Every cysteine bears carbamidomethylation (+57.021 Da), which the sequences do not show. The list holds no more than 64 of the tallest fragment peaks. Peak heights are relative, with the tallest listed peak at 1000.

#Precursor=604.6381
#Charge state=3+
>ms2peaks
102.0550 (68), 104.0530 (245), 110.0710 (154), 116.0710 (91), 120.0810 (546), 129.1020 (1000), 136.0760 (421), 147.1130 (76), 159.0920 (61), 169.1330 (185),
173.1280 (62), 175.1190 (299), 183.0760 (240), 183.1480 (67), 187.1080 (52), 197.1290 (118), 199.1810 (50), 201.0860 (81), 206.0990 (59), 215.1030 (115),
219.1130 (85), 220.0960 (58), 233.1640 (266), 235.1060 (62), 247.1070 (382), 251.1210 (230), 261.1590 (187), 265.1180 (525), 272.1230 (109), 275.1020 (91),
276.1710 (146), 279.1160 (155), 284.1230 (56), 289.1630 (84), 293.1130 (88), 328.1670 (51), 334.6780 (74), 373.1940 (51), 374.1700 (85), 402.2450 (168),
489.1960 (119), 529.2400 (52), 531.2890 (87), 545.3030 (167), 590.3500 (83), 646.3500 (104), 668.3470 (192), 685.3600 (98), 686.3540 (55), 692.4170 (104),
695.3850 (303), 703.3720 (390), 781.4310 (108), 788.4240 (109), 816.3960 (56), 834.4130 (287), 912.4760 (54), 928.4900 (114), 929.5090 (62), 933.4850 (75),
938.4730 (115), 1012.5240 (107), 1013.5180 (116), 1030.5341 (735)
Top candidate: EYVDFKPVMGTE[Methyl]LNR (confidence 90%)
Elemental formula: C81H126N20O25S; Monoisotopic mass: 1810.8924 Da; Precursor error: +0.1 ppm; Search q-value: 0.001; Protein: 4-amino-5-hydroxymethyl-2-methylpyrimidine phosphate synthase (nmt-1, A7UXC1)
Annotation: 1030.5341 [y9] | 120.0810 [F immonium] | 265.1180 [a2] | 136.0760 [Y immonium] | 703.3720 [y6] | 175.1190 [y1] | 834.4130 [y7] | 104.0530 [M immonium] | 169.1330 [int PV-CO] | 402.2450 [y3] | 545.3030 [y4] | 276.1710 [int FK] | 489.1960 [b4-H2O] | 197.1290 [int PV] | 215.1030 [int VD] | 1012.5240 [y9-H2O] | 646.3500 [y5] | 685.3600 [y6-H2O] | 275.1020 [b2-H2O] | 293.1130 [b2] | 374.1700 [b3-H2O] | 289.1630 [y2] | 933.4850 [y8] | 102.0550 [a1] | 816.3960 [y7-H2O] | 187.1080 [int VD-CO] | 328.1670 [int PVM]

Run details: Derived from Neurospora crassa. Experimental condition: strain: FGSC 2489; genotype: wild type; medium: Vogel's salts, pre-grown on 2% sucrose; treatment: glucomannodextrins; dose: 2 mM; time: 2 minute. The protein sample was treated with trypsin for digestion. Acquisition was done on Q Exactive.